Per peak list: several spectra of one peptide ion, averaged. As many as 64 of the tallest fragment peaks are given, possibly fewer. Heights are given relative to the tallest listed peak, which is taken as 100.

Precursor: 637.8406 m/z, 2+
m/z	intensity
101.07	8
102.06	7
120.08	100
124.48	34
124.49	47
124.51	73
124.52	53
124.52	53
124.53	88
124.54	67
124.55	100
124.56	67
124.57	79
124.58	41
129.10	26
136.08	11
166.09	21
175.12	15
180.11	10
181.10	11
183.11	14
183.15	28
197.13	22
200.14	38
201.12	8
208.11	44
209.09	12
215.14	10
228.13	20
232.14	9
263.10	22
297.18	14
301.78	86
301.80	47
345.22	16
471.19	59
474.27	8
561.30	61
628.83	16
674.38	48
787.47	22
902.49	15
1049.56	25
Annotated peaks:
mz,ion
175.12,y1 +R
232.14,y2 +G
345.22,y3 +I
474.27,y4 +E
561.30,y5 +S
674.38,y6 +L
787.47,y7 +L
902.49,y8 +D
1049.56,y9 +F
208.11,b2-H2O
209.09,b2-NH3
471.19,b4-NH3
101.07,a1
628.83,precursor-H2O^2+
102.06,imm(E)
120.08,imm(F)
Assignment: QPFDLLSEIGR
Confidence in the match: 99%
Chemical formula: C57H91N15O18; Monoisotopic mass: 1273.6667 Da; Matched intensity: 30%; Bonds covered: 9 of 10; Protein: Serine/threonine-protein kinase toxin HipA (hipA, P23874); Protein positions: 85-95; Organism: Escherichia coli

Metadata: The sample was taken from Escherichia coli. The method of fragmentation was HCD.